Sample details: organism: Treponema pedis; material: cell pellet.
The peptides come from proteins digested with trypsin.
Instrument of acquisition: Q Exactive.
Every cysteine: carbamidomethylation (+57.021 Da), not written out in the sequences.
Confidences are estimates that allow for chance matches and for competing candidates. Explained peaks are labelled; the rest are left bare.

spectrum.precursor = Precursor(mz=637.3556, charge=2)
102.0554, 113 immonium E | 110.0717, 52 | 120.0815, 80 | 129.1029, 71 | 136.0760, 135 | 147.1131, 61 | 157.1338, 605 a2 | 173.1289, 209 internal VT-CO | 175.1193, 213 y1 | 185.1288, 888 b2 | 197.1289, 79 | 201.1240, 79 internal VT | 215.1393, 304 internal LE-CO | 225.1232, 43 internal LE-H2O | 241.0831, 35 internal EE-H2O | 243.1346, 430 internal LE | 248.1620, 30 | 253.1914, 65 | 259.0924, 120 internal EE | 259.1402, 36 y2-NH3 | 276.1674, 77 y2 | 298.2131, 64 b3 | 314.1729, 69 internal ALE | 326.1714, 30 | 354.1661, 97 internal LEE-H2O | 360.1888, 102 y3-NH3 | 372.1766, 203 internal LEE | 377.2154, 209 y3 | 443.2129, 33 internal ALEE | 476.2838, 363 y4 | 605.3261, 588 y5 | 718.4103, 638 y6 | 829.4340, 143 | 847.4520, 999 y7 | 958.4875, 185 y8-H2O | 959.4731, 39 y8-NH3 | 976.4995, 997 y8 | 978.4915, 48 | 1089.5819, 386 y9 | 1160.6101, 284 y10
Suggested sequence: LALEELEVTTR (tentative); or LALEEIEVTTR (tentative)
I/L variants: identical fragment masses.
Observed mass: 1272.697 Da